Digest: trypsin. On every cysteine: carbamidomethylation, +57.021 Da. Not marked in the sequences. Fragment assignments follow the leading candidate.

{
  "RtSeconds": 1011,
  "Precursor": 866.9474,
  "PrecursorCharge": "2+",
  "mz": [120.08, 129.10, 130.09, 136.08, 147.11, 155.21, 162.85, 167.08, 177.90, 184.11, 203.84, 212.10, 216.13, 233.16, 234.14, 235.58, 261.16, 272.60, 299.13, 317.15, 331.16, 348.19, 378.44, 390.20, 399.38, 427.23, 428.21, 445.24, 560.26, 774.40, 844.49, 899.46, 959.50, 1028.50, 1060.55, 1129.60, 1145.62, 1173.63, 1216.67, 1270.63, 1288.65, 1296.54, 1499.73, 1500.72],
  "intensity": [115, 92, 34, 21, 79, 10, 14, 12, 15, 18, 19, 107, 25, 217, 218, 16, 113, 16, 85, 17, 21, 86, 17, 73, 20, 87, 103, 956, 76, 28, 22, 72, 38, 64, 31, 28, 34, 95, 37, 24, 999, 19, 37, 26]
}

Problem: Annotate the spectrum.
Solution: y1 at 147.11 | y2 at 234.14 | y3 at 348.19 | y4 at 445.24 | y5 at 560.26 | y7 at 774.40 | b2 at 261.16 | b3 at 390.20 | b8 at 959.50 | b9 at 1060.55 | b10 at 1173.63 | b11 at 1288.65 | y1-H2O at 129.10 | y1-NH3 at 130.09 | y2-H2O at 216.13 | y3-NH3 at 331.16 | y4-H2O at 427.23 | y4-NH3 at 428.21 | y9-NH3 at 1028.50 | b11-H2O at 1270.63 | a2 at 233.16 | a10 at 1145.62 | PN-CO internal at 184.11 | PN internal at 212.10 | PNS internal at 299.13 | imm(F) at 120.08

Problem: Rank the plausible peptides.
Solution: FIELANRDTIDPNSK
Estimated probability: 0.99
Alternative assignments: -